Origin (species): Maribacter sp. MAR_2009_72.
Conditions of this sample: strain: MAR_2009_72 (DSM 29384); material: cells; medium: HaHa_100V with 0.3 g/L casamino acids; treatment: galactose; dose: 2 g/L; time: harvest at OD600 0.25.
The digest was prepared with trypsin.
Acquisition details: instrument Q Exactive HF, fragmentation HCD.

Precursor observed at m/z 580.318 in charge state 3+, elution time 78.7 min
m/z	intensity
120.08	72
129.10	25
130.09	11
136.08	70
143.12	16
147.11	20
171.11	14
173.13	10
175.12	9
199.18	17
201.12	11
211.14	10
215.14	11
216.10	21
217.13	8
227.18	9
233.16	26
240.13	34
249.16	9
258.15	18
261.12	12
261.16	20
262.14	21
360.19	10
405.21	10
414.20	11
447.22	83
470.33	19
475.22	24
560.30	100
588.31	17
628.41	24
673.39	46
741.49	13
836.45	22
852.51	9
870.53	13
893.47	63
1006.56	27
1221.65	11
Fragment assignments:
* 147.11 = y1 +K
* 262.14 = y2 +D
* 447.22 = y4 +GQ
* 560.30 = y5 +I
* 673.39 = y6 +I
* 836.45 = y7 +Y
* 893.47 = y8 +G
* 1006.56 = y9 +L
* 1221.65 = y11 +SQ
* 258.15 = b3 +GSI
* 405.21 = b4 +F
* 129.10 = y1-H2O
* 130.09 = y1-NH3
* 240.13 = b3-H2O
* 143.12 = internal LG-CO
* 171.11 = internal LG
* 173.13 = internal SI-CO
* 199.18 = internal II-CO
* 201.12 = internal SI
* 216.10 = internal SQ
* 227.18 = internal II
* 233.16 = internal IF-CO
* 261.16 = internal IF
* 414.20 = internal IGQD
* 120.08 = F immonium
* 136.08 = Y immonium
Candidates: {"GSIFLSQLGYIIGQDK": "secure"}
Formula: C80H127N19O24
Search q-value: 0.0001
Residues the ladder does not order: G1-I3, S6-Q7, G13-Q14